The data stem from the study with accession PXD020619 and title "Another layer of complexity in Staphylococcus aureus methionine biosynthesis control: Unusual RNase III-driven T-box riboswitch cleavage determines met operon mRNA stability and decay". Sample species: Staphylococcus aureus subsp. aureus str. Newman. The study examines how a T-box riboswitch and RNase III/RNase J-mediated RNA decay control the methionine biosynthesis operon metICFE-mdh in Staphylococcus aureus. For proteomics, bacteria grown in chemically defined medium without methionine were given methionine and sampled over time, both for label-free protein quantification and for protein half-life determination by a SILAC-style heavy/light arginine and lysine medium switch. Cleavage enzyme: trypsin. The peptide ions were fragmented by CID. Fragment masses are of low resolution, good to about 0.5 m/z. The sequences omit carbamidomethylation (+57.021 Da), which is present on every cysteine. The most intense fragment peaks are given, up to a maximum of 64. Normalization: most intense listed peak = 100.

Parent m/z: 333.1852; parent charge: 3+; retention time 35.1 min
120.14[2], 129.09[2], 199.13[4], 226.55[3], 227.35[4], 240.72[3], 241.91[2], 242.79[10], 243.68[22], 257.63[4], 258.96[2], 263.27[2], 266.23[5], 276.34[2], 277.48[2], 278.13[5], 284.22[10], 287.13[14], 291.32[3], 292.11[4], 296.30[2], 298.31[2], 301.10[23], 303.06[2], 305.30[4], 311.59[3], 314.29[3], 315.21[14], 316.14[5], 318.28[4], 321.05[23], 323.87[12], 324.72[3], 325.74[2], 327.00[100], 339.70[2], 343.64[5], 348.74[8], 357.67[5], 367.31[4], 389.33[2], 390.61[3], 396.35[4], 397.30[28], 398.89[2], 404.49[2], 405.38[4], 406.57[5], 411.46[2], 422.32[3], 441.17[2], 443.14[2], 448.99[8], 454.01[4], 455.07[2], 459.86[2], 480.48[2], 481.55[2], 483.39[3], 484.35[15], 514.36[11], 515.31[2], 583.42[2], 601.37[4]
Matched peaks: 284.22 y2 +EK[+8.0142], 397.30 y3 +L, 484.35 y4 +S, 242.79 y4(2+), 367.31 b3 +AR[+10.0083]E, 514.36 b4 +F, 601.37 b5 +S, 301.10 b5(2+), 266.23 y2-H2O, 327.00 parent-H2O(3+), 120.14 immonium F, 515.31 b4 13C
Assignment: AR[+10.0083]EFSLEK[+8.0142]
Posterior probability: 95%
Other possibilities: none
Mods: a heavy SILAC label on R2 and a heavy SILAC label on K8
Formula: C31[13C]12H70N6[15N]6O14
Calculated monoisotopic mass: 996.5359 Da
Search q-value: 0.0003
Source protein: Elongation factor G (fusA, A6QEJ9)
Species: Staphylococcus aureus
Measured neutral mass: 996.534 Da